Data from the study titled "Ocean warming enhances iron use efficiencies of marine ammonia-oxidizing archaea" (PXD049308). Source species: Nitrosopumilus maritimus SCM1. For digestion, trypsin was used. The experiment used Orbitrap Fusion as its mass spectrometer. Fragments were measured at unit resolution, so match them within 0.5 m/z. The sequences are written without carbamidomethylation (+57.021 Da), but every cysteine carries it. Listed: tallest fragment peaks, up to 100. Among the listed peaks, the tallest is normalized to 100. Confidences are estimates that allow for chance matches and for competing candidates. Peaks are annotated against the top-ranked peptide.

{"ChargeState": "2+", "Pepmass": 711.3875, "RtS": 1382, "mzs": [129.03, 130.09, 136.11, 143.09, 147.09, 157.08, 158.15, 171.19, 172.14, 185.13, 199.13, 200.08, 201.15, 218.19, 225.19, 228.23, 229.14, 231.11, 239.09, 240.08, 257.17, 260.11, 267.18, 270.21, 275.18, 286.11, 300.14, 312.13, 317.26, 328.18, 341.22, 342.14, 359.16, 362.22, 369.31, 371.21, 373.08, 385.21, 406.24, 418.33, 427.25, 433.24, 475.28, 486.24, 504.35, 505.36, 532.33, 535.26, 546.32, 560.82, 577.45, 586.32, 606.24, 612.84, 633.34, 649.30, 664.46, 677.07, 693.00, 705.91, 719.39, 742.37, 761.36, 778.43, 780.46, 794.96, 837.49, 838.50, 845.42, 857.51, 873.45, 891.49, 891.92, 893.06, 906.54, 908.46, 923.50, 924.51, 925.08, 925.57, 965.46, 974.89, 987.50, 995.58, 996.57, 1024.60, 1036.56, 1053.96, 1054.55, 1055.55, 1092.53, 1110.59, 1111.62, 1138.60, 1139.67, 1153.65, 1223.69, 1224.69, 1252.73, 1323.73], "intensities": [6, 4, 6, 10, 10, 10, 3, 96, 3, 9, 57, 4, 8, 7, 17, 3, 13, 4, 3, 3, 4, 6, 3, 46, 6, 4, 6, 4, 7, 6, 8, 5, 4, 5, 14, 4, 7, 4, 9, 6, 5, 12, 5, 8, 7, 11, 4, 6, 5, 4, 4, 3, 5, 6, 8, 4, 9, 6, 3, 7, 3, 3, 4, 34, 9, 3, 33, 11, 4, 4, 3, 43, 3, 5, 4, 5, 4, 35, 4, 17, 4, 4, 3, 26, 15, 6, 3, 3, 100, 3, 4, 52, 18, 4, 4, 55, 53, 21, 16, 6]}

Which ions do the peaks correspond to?
| m/z | ion |
|---|---|
| 171.19 | a2 |
| 199.13 | b2 |
| 1223.69 | y12 |
| 1110.59 | y11 |
| 924.51 | y9 |
| 837.49 | y8 |
| 995.58 | y10 |
| 1224.69 | y12 iso1 |
| 1111.62 | y11 iso1 |
| 996.57 | y10 iso1 |
| 505.36 | y5 |
| 838.50 | y8 iso1 |
| 147.09 | y1 |
| 780.46 | y7 |
| 633.34 | y6 |
| 201.15 | y2-NH3 |
| 317.26 | y3 |
| 218.19 | y2 |
| 418.33 | y4 |
| 427.25 | b4 |
| 906.54 | y9-H2O |
| 1092.53 | y11-H2O |
| 987.50 | b10-NH3 |

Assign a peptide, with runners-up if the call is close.
VVIDASGFQSTVAK
Confidence: 99%